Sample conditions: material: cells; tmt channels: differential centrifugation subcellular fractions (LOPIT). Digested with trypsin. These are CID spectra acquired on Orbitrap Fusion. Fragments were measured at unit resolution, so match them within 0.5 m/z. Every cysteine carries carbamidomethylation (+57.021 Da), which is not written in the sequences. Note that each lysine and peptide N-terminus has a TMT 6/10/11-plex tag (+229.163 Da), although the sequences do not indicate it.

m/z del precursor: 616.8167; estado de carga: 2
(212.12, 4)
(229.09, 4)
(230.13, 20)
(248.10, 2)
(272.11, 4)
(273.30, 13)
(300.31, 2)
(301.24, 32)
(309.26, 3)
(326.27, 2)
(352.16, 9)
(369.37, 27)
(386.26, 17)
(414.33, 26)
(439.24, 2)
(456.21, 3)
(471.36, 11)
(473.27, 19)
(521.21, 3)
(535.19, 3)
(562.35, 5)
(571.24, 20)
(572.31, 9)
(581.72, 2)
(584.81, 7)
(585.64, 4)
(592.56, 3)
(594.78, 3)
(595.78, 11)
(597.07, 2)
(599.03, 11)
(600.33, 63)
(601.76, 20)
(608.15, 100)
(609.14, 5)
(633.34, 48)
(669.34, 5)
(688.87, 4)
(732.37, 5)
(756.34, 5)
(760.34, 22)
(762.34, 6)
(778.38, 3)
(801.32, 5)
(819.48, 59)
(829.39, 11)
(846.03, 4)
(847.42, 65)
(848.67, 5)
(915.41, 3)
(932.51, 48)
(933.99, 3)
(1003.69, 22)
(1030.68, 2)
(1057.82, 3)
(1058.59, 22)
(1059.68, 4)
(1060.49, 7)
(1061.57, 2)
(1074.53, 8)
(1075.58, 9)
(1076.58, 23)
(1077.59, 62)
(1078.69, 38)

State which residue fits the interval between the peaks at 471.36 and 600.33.
The step is 128.97; glutamate (E) has residue mass 129.04 and matches it.

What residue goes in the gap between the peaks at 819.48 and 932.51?
The gap comes to 113.03. The residue that fits is leucine or isoleucine (L/I), residue mass 113.08.

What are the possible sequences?
ALGECSPNR
Est. probability: 0.99
Other possibilities: none close

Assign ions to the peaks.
[(386.26, "y3"), (473.27, "y4"), (633.34, "y5"), (762.34, "y6"), (819.48, "y7"), (932.51, "y8"), (301.24, "b1"), (414.33, "b2"), (471.36, "b3"), (600.33, "b4"), (760.34, "b5"), (847.42, "b6"), (1058.59, "b8"), (272.11, "y2-NH3"), (456.21, "y4-NH3"), (801.32, "y7-H2O"), (915.41, "y8-NH3"), (829.39, "b6-H2O"), (273.30, "a1"), (608.15, "precursor-H2O²⁺"), (1059.68, "b8+i")]

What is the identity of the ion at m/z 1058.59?
mz=1058.59; ion=b8; description=the first 8 residues (ALGECSPN), charge 1+

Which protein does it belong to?
Pre-rRNA-processing protein TSR1 (PAPYR_7241, A0ABQ8UDH2), residues 258 to 266.

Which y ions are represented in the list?
y3, y4, y5, y6, y7 and y8.

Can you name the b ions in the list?
b1, b2, b3, b4, b5, b6 and b8.